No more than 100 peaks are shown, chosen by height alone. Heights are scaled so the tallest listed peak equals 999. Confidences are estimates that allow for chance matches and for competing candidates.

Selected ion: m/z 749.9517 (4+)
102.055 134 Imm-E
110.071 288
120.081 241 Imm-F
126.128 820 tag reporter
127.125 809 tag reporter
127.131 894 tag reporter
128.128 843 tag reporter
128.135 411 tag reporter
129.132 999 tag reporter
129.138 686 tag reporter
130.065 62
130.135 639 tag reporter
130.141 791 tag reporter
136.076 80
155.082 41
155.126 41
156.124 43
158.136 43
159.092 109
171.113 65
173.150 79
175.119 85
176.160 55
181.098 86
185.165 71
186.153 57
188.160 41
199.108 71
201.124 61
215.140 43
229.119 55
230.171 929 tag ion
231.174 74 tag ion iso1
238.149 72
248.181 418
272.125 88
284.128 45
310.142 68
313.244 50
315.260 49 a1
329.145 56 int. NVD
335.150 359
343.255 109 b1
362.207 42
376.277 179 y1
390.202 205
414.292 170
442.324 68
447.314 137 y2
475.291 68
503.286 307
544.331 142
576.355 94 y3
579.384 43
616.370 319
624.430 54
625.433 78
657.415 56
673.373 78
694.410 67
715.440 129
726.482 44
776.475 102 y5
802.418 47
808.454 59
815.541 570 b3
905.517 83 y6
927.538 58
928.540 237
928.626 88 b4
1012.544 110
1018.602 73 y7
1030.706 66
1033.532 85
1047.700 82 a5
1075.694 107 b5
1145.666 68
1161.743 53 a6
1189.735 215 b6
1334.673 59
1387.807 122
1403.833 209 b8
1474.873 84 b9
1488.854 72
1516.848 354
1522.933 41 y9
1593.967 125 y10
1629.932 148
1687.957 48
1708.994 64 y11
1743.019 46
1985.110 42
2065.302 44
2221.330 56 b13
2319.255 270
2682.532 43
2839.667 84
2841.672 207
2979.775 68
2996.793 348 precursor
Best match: [+229.1629]-LK[+229.1629]DLFNVDAFK[+229.1629]LESLEAK[+229.1629], probability 99%
Formula: C128[13C]16H234N26[15N]4O37 | Share of listed intensity explained: 62% | Cleavages seen: 14 of 17 | Stretches of unproven order: K2-D3, F10-K11, S14-L15

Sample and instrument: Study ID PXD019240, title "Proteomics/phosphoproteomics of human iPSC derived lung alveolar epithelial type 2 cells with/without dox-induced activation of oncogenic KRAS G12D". Origin (species): Homo sapiens. Proteins were subjected to digestion with trypsin. The spectra were recorded on Q Exactive HF-X. The software merged each recognised isotope cluster into one peak at charge 1.